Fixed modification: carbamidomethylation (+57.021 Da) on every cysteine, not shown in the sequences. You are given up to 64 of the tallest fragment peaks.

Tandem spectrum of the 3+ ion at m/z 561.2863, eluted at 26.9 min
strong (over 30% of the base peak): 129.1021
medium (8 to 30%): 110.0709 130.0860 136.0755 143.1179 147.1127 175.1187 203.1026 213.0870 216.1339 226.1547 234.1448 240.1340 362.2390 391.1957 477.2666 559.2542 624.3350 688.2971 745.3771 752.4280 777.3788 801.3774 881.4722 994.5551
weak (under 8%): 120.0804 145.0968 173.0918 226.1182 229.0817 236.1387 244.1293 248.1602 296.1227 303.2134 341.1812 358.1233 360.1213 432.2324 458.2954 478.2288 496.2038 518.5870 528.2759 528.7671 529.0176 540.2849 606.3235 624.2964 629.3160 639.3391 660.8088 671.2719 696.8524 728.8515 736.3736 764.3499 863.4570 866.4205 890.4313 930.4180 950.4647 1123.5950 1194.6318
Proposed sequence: KPDM[+15.9949]AEIEKFDKSK, probability 99%
Modified residues: oxidation on M4
Formula: C73H120N18O25S
Monoisotopic mass: 1680.8393 Da
Precursor error: -1.3 ppm
Intensity explained: 70%
Backbone bonds with an ion: 13 of 13
Source protein: Thymosin beta-4 (TMSB4X, P62328)
Species: Homo sapiens
Precursor neutral mass: 1680.837 Da
Residues the ladder does not order: none
Peak assignments: imm(F) at 120.0804, y1-H2O at 129.1021, y1-NH3 at 130.0860, y1 at 147.1127, internal PD at 213.0870, y2-H2O at 216.1339, b2 at 226.1547, y2 at 234.1448, internal DK at 244.1293, b3 at 341.1812, internal PDM[+15.9949] at 360.1213, y3 at 362.2390, internal KFD at 391.1957, y7-H2O++ at 432.2324, y4 at 477.2666, internal FDKS at 478.2288, y13+++ at 518.5870, b5 at 559.2542, y5-H2O at 606.3235, b6-CH4SO at 624.2964, y5 at 624.3350, b11++ at 660.8088, b6-NH3 at 671.2719, b6 at 688.2971, y12-CH4SO++ at 696.8524, y12++ at 728.8515, y13-CH4SO++ at 745.3771, y6 at 752.4280, y13++ at 777.3788, b7 at 801.3774, y7-H2O at 863.4570, b8-CH4SO at 866.4205, y7 at 881.4722, b8 at 930.4180, y8 at 994.5551, y9 at 1123.5950, y10 at 1194.6318

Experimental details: The sample is from Homo sapiens. Recorded for this sample: clinical group: histologically normal; time: adult; material: frontal cortex; extract: basic reversed-phase peptide fractionation; method: basic reversed-phase fractionation, LTQ Orbitrap Elite; fraction: 10. Method used for fragmentation: HCD.